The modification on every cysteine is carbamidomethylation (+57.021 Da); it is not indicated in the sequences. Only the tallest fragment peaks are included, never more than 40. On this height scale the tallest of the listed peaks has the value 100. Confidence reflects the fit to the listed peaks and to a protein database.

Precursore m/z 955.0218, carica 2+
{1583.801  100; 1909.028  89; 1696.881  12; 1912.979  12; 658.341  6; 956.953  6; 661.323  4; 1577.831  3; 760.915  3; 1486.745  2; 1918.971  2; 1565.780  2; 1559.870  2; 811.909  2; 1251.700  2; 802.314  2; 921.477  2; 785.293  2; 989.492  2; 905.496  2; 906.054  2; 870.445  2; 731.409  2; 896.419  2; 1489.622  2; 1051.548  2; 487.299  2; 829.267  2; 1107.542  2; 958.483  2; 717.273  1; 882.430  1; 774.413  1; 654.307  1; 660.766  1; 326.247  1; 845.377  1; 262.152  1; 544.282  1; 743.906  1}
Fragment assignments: 326.247 [b3]; 658.341 [y6]; 905.496 [y16++]; 989.492 [y9]; 1251.700 [b11]; 1486.745 [y13]; 1565.780 [y14-H2O]; 1583.801 [y14]; 1696.881 [y15]; 1909.028 [precursor]
Match: VILPPGK(+86.04)ELAM(+15.99)PGEDLK - 0.40
Precursor neutral mass: 1908.029 Da

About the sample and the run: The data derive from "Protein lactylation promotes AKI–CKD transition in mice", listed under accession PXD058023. Sample organism: Mus musculus. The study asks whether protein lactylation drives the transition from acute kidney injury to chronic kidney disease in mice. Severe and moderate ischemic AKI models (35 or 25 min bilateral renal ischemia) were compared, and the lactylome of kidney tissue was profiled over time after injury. Sample details: material: kidney. Peptides were produced with trypsin as the protease. Acquisition was done on timsTOF Pro. Fragment m/z values are singly charged equivalents where a charge could be assigned, and as recorded otherwise.